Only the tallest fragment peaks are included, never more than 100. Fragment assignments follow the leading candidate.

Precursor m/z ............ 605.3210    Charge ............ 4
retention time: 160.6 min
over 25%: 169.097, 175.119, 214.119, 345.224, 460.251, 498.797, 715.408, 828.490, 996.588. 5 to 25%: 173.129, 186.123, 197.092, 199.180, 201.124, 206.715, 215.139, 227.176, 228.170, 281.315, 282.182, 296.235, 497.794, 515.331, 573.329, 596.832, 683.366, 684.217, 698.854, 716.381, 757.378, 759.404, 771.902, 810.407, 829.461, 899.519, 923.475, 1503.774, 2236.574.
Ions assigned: {"y1": 175.119, "y3": 345.224, "y4": 460.251, "y5": 573.329, "y7": 759.404, "y14^2+": 771.902, "b12^2+": 716.381, "b16^2+": 923.475}
What it could be:
1. LKYENEVALRQSVEADIN[Deamidated]GLR (0.90)
Modified residues: deamidation on N18 | Elemental formula: C104H172N30O36 | Precursor mass error: -0.1 ppm | Intensity explained: 25% | Backbone bonds with an ion: 7 of 20 | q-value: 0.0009 | Protein: Keratin, type I cytoskeletal 10 (KRT10, P13645) | Stretches of unproven order: L1-V7, A8-S12, V13-E14, A15-D16, G19-L20

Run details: The sample originates from Escherichia coli. Marine planktonic community metaproteomes were collected from the Pacific, Atlantic and Southern Ocean across depths and three size fractions. The design compares size fractions and depth layers of the water column. Conditions of this sample: material: seawater plankton. Enzyme: trypsin. For these measurements the instrument was Q Exactive.